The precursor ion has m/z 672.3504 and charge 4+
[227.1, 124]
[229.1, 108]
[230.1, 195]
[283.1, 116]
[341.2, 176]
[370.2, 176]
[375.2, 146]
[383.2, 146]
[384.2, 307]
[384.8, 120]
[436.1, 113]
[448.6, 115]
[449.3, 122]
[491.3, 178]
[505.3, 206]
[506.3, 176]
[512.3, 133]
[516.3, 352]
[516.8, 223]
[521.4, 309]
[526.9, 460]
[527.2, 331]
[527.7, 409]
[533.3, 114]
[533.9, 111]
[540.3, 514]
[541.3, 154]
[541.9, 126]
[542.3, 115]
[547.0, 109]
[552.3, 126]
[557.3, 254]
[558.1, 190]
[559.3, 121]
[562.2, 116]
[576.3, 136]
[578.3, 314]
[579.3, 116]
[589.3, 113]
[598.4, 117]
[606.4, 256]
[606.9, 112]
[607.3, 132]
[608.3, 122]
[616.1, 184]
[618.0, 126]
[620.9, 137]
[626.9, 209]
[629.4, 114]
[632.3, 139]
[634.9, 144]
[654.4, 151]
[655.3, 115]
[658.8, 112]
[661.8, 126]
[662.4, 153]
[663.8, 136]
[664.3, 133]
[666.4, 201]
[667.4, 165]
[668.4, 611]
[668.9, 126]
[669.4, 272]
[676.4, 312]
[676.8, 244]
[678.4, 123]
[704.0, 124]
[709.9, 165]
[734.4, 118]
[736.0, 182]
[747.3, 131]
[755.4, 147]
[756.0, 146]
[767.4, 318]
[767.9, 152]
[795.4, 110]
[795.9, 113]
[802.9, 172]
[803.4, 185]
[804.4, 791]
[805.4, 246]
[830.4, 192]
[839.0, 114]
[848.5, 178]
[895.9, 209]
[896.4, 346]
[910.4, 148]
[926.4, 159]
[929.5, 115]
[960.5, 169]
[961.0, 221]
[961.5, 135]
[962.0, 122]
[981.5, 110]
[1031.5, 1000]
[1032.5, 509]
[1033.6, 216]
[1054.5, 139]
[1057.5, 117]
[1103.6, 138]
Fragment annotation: {"y4": 491.3, "y5": 578.3, "y7": 805.4, "y9": 1031.5, "y9++": 516.3, "y12++": 666.4, "y13++": 709.9, "y15++": 802.9, "y17++": 895.9, "y18++": 960.5, "b5": 540.3, "b6": 668.4, "b7++": 384.2, "b8": 896.4, "b10++": 541.9, "b12++": 634.9, "b13++": 678.4, "b23+++": 804.4, "y14++ or b7": 767.4, "b5 iso1": 541.3, "y5 iso1": 579.3, "y9 iso1": 1032.5}
Candidate sequences:
#1 NRTPAKVEDAADSATKPENLSSKTR, 99%
Mods: none; Monoisotopic mass: 2685.3682 Da; Error: +1.6 ppm; Intensity explained: 36%; Bond coverage: 12 of 24; From protein: Proliferation marker protein Ki-67 (MKI67, P46013); Taxon: Homo sapiens; Observed mass: 2685.372 Da

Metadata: Species of origin: Homo sapiens. Proximity labeling with split TurboID in HEK293A cells co-transfected with NTD-RRP1B and CTD-PP1g, labeled with biotin for 4 h, to identify proteins near the RRP1B–PP1γ complex. Biotinylated proteins were affinity-purified and either digested on-bead or separated by SDS-PAGE. Conditions of this sample: strain: HEK293A; material: cells; genotype: co-transfected NTD-RRP1B and CTD-PP1g split TurboID; treatment: biotin labeling; time: 4 h biotin labeling; extract: streptavidin affinity purification, on-bead digestion. Digestion of the proteins employed trypsin. Note that the data were acquired on LTQ Orbitrap with HCD fragmentation. The fragment scans are low resolution (about ±0.5 m/z).